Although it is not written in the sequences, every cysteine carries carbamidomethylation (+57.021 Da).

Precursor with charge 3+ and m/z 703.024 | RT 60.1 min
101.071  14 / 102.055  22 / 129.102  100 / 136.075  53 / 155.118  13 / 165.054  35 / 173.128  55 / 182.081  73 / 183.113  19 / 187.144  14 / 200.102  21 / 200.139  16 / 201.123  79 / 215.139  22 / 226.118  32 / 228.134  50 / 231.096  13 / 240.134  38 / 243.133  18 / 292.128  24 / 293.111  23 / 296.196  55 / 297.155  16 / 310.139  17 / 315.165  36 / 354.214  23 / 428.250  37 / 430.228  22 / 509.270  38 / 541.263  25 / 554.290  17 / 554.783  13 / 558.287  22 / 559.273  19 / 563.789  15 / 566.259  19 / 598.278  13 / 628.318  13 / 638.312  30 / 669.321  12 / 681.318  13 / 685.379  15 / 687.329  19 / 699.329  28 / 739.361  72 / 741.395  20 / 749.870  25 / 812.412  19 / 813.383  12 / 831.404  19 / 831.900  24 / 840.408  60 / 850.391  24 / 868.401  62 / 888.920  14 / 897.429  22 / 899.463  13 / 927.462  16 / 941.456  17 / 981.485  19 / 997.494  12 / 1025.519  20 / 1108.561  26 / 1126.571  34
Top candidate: LSINPQKDETLETEKAQY, probability 0.99
Chemical formula: C91H147N23O34; Calculated mass: 2106.0481 Da; Intensity explained: 74%; Protein's organism: Homo sapiens; Neutral mass: 2106.050 Da; Order taken from the database: P5-E9, K15-A16
Fragment matches:
101.071  imm. Q
102.055  imm. E
136.075  imm. Y
173.128  a2
182.081  y1
183.113  b2-H2O
187.144  int TL-CO
200.102  int AQ
200.139  int KA
201.123  b2
215.139  int TL
226.118  int PQ
228.134  int IN
231.096  int ET
243.133  int LE
292.128  y2-H2O
293.111  y2-NH3
296.196  b3-H2O
297.155  int SIN-H2O
310.139  y2
315.165  int SIN
354.214  int PQK
428.250  b4
430.228  int TEKA
509.270  y4
554.783  b10-H2O 2+
563.789  b10 2+
598.278  int PQKDE
638.312  y5
699.329  int PQKDET
739.361  y6
831.404  y14-H2O 2+
831.900  y14-NH3 2+
840.408  y14 2+
850.391  y7-H2O
868.401  y7
888.920  y15-NH3 2+
897.429  y15 2+
899.463  b16 2+
981.485  y8
997.494  y17 2+
1025.519  b9
1108.561  b10-H2O
1126.571  b10

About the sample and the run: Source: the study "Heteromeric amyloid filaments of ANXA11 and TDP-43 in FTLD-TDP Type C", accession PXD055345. The sample was taken from Homo sapiens. Experimental condition: material: prefrontal cortex, sarkosyl-insoluble filament extract; clinical group: FTLD-TDP type C; extract: sarkosyl-insoluble, chymotrypsin digest; fraction: 1. The protease used was chymotrypsin. Precursors were fragmented using HCD; instrument: Q Exactive Plus.